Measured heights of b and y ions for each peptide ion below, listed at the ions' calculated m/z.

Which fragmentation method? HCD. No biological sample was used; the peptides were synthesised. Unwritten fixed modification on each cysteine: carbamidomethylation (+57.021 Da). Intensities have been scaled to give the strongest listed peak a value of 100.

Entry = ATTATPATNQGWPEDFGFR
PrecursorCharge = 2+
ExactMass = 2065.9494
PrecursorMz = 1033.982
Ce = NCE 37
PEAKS
173.092 / 22 (b2);
175.119 / 16 (y1);
274.140 / 16 (b3);
322.187 / 2 (y2);
345.177 / 6 (b4);
379.209 / 11 (y3);
446.225 / 3 (b5);
526.277 / 100 (y4);
641.304 / 17 (y5);
770.347 / 4 (y6);
811.373 / 1 (y14(2+));
867.400 / 82 (y7);
1053.479 / 14 (y8);
1110.500 / 33 (y9);
1238.559 / 10 (y10);
1352.602 / 13 (y11);
1453.650 / 12 (y12);
1621.739 / 48 (y14);
1722.787 / 3 (y15)

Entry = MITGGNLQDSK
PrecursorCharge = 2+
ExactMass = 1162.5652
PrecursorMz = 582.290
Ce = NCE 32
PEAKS
147.113 / 2 (y1);
234.145 / 8 (y2);
245.132 / 27 (b2);
346.180 / 5 (b3);
349.172 / 7 (y3);
460.222 / 6 (b5);
477.230 / 9 (y4);
516.770 / 1 (y10(2+));
590.314 / 5 (y5);
704.357 / 3 (y6);
761.379 / 11 (y7);
818.400 / 29 (y8);
919.448 / 100 (y9);
1032.532 / 6 (y10)

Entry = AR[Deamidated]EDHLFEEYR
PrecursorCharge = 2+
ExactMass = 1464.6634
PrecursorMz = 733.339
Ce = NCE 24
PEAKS
175.119 / 17 (y1);
229.130 / 23 (b2);
338.182 / 76 (y2);
358.172 / 10 (b3);
467.225 / 23 (y3);
473.199 / 7 (b4);
497.243 / 12 (y7(2+));
554.757 / 12 (y8(2+));
596.267 / 24 (y4);
610.258 / 29 (b5);
619.278 / 100 (y9(2+));
723.342 / 24 (b6);
743.336 / 61 (y5);
856.420 / 35 (y6);
870.410 / 8 (b7);
993.479 / 28 (y7);
999.453 / 13 (b8);
1108.506 / 26 (y8);
1128.496 / 30 (b9);
1237.548 / 63 (y9);
1291.559 / 5 (b10)

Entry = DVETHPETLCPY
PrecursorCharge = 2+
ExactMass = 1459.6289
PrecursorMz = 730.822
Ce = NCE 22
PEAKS
279.134 / 100 (y2);
439.165 / 12 (y3);
582.252 / 3 (b5);
591.758 / 3 (b10(2+));
808.347 / 1 (b7);
909.395 / 2 (b8);
1022.479 / 10 (b9);
1182.510 / 52 (b10)

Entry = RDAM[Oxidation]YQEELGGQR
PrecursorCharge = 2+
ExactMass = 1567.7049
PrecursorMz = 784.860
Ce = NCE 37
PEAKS
175.119 / 100 (y1);
272.135 / 56 (b2);
303.178 / 11 (y2);
343.172 / 22 (b3);
417.220 / 22 (y4);
530.305 / 67 (y5);
659.347 / 33 (y6);
788.390 / 17 (y7);
916.448 / 28 (y8);
1079.512 / 39 (y9)

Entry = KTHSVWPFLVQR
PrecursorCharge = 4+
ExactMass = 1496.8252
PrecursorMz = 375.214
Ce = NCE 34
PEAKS
175.119 / 47 (y1);
201.627 / 6 (y3(2+));
247.134 / 2 (b6(3+));
258.169 / 1 (y4(2+));
277.158 / 3 (b5(2+));
303.178 / 61 (y2);
367.209 / 5 (b3);
370.198 / 32 (b6(2+));
399.226 / 3 (b10(3+));
402.246 / 100 (y3);
418.724 / 34 (b7(2+));
454.241 / 1 (b4);
492.259 / 3 (b8(2+));
515.330 / 38 (y4);
553.309 / 7 (b5);
662.398 / 3 (y5);
739.389 / 7 (b6);
983.510 / 2 (b8)

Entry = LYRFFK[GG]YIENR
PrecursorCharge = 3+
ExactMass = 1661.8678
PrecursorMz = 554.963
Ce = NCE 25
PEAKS
175.119 / 2 (y1);
266.148 / 3 (y4(2+));
277.155 / 5 (b2);
289.162 / 14 (y2);
347.680 / 7 (y5(2+));
364.200 / 2 (b5(2+));
418.204 / 57 (y3);
433.256 / 7 (b3);
468.749 / 15 (y6(2+));
485.269 / 50 (b6(2+));
531.289 / 62 (y4);
542.283 / 4 (y7(2+));
566.801 / 33 (b7(2+));
580.324 / 5 (b4);
615.817 / 4 (y8(2+));
623.343 / 18 (b8(2+));
687.864 / 5 (b9(2+));
693.867 / 36 (y9(2+));
694.352 / 100 (y5);
727.393 / 24 (b5);
775.399 / 47 (y10(2+));
936.490 / 5 (y6);
969.531 / 12 (b6);
1132.594 / 6 (b7)

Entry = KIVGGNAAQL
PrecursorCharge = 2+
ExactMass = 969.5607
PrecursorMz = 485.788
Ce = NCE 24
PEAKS
132.102 / 45 (y1);
242.186 / 8 (b2);
260.160 / 47 (y2);
320.692 / 40 (b7(2+));
331.198 / 6 (y3);
341.255 / 28 (b3);
356.211 / 52 (b8(2+));
398.276 / 3 (b4);
402.235 / 2 (y4);
420.240 / 41 (b9(2+));
455.298 / 3 (b5);
569.341 / 13 (b6);
630.321 / 9 (y7);
640.378 / 62 (b7);
711.415 / 100 (b8);
729.389 / 7 (y8);
839.473 / 56 (b9)

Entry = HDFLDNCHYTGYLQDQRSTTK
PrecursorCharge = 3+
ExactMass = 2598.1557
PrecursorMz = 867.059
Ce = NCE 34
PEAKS
147.113 / 22 (y1);
253.093 / 100 (b2);
400.162 / 26 (b3);
513.246 / 23 (b4);
520.206 / 14 (b8(2+));
601.738 / 19 (b9(2+));
652.262 / 13 (b10(2+));
720.400 / 80 (y6);
762.304 / 17 (b12(2+));
849.416 / 18 (y14(2+));
902.346 / 52 (b7);
963.485 / 38 (y8);
1043.966 / 22 (y17(2+));
1076.569 / 24 (y9);
1239.633 / 17 (y10);
1296.654 / 33 (y11);
1397.702 / 46 (y12);
1560.765 / 24 (y13)

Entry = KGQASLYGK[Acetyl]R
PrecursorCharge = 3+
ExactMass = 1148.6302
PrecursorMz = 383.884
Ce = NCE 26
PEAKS
175.119 / 13 (y1);
186.124 / 1 (b2);
201.627 / 2 (y3(2+));
236.629 / 4 (b5(2+));
283.158 / 21 (y4(2+));
314.182 / 5 (b3);
339.700 / 1 (y5(2+));
345.224 / 7 (y2);
385.219 / 13 (b4);
402.246 / 100 (y3);
472.251 / 31 (b5);
565.309 / 96 (y4);
585.336 / 37 (b6);
678.393 / 12 (y5);
765.425 / 1 (y6)

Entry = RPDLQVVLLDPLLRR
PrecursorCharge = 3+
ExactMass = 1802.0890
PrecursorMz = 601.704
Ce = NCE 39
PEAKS
175.119 / 11 (y1);
254.161 / 3 (b2);
305.669 / 3 (b5(2+));
327.724 / 100 (y5(2+));
355.203 / 2 (b6(2+));
369.188 / 7 (b3);
404.737 / 1 (b7(2+));
444.304 / 2 (y3);
482.272 / 2 (b4);
557.388 / 1 (y4);
610.331 / 7 (b5);
654.441 / 8 (y5);
709.399 / 7 (b6);
717.961 / 2 (y12(2+));
769.468 / 1 (y6);
808.468 / 4 (b7);
824.001 / 2 (y14(2+));
921.552 / 2 (b8);
1149.663 / 10 (b10)